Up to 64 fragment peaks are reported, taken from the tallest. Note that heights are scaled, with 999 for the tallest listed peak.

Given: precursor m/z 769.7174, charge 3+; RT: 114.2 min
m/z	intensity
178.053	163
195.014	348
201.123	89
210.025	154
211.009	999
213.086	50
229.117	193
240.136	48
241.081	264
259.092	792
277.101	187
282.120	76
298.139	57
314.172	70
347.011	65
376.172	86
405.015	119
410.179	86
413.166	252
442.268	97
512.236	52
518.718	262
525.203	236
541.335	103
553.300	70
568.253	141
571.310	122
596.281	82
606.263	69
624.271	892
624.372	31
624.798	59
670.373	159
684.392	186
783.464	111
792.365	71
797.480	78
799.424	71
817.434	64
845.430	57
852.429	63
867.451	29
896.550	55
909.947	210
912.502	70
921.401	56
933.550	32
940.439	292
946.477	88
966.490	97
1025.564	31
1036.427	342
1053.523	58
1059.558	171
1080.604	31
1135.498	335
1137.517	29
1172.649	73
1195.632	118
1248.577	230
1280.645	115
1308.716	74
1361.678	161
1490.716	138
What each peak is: y_2 +EE = 277.101 | y_3 +V = 376.172 | y_7 = 817.434 | y_8 +E = 946.477 | y_9 +I = 1059.558 | y_10 +I = 1172.649 | b_3 +SGH = 282.120 | b_4 +Q = 410.179 | b_5 +D = 525.203 | b_6 +V = 624.271 | b_8 +PA = 792.365 | b_9 +E = 921.401 | b_10 +D = 1036.427 | b_10^2 = 518.718 | b_11 +V = 1135.498 | b_11^2 = 568.253 | b_12 +I = 1248.577 | b_12^2 = 624.798 | b_13 +I = 1361.678 | b_14 +E = 1490.716 | b_16^2 +KA = 845.430 | b_17^2 +E = 909.947 | b_18^2 +I = 966.490 | y_2-H2O = 259.092 | y_7-H2O = 799.424 | b_6-H2O = 606.263 | a_6 = 596.281 | internal VE-CO = 201.123 | internal VE = 229.117 | internal PAE = 298.139 | internal AEI = 314.172 | internal PAED = 413.166 | internal IEKA = 442.268 | internal PAEDV = 512.236
Possible sequences:
  SGHQDVPAEDVIIEKAEIVEE | 0.99
Modified residues: none | Mass error: +1.1 ppm | Intensity explained: 59% | Backbone bonds with an ion: 15 of 20 | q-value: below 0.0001

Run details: The sample analysed here came from Pseudomonas aeruginosa PAO1. Conditions of this sample: strain: PAO1; material: cell lysate; medium: iron-starvation medium. The digesting enzyme was trypsin. The data come from Q Exactive.